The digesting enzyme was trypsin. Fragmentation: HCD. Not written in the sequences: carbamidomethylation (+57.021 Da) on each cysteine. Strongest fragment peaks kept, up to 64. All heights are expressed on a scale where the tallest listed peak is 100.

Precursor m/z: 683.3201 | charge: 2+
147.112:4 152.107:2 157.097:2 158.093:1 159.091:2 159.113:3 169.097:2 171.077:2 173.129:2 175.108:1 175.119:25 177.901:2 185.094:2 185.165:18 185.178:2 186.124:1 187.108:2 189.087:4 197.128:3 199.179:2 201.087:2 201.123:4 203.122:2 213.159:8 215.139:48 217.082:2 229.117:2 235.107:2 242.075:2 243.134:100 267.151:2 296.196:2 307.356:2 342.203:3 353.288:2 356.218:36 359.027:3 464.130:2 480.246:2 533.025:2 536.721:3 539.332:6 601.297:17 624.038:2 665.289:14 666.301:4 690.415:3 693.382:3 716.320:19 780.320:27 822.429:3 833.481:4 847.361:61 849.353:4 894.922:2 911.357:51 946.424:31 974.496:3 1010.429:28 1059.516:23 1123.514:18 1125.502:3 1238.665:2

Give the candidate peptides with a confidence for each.
LELVMDM[Oxidation]EVDR (prob. 99%)

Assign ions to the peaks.
243.13: b(2); 847.36: y(7)-CH4SO; 911.36: y(7); 215.14: a(2); 356.22: b(3); 946.42: y(8)-CH4SO; 1010.43: y(8); 780.32: y(6); 175.12: y(1); 1059.52: y(9)-CH4SO; 716.32: y(6)-CH4SO; 1123.51: y(9); 185.17: LV-CO internal; 601.30: y(5)-CH4SO; 665.29: y(5); 213.16: LV internal; 201.12: EV-CO internal; 342.20: ELV internal; 229.12: EV internal; 158.09: y(1)-NH3

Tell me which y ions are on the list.
y1, y5, y6, y7, y8 and y9.

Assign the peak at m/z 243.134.
That peak, m/z 243.134, is b(2): the first 2 residues (LE), charge 1+.

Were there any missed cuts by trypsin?
Zero missed sites.